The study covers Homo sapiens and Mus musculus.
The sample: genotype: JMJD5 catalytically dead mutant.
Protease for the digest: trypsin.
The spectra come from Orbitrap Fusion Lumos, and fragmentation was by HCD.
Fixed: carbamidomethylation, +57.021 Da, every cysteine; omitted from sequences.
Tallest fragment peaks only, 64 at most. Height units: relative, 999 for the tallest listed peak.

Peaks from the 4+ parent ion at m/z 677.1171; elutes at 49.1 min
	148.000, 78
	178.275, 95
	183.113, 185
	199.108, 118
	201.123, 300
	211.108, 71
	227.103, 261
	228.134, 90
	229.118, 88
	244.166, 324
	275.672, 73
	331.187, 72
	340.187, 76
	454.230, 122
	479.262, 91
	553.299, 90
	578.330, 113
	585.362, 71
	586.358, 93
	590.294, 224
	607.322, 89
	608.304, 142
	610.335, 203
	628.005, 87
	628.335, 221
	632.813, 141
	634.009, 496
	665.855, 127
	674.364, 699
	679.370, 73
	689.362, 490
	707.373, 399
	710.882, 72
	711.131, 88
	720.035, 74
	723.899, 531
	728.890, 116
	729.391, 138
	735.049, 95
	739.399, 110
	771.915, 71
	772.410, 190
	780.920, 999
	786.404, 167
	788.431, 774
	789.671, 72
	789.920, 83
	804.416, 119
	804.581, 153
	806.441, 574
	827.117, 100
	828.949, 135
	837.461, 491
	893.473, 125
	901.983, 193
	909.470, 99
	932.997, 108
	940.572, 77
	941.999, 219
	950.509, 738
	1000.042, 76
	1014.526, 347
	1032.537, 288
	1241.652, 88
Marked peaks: internal TP 199.108 | a2 201.123 | b2-H2O 211.108 | internal PE 227.103 | internal LN 228.134 | b2 229.118 | y2 244.166 | internal PEL 340.187 | internal PELN 454.230 | internal VLEH 479.262 | internal PELNV 553.299 | b5-H2O 590.294 | b5 608.304 | y10^2 610.335 | y16^3 634.009 | y11-NH3^2 665.855 | y11^2 674.364 | b6-H2O 689.362 | b6 707.373 | y12^2 723.899 | y13-H2O^2 771.915 | y13-NH3^2 772.410 | y13^2 780.920 | b7-H2O 788.431 | b7 806.441 | y14-NH3^2 828.949 | y14^2 837.461 | y15-NH3^2 893.473 | y15^2 901.983 | y16-NH3^2 941.999 | y16^2 950.509 | y17^2 1000.042 | b9-H2O 1014.526 | b9 1032.537 | b11-H2O 1241.652
ID: EVLEHVVPELNVQCLRLAFNTPK, 99%
Theoretical neutral mass: 2704.4371 Da
Error: +0.8 ppm
Matched intensity: 77%
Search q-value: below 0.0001
Protein match: Signal-induced proliferation-associated 1-like protein 1 (SIPA1L1, O43166)
Organism: Homo sapiens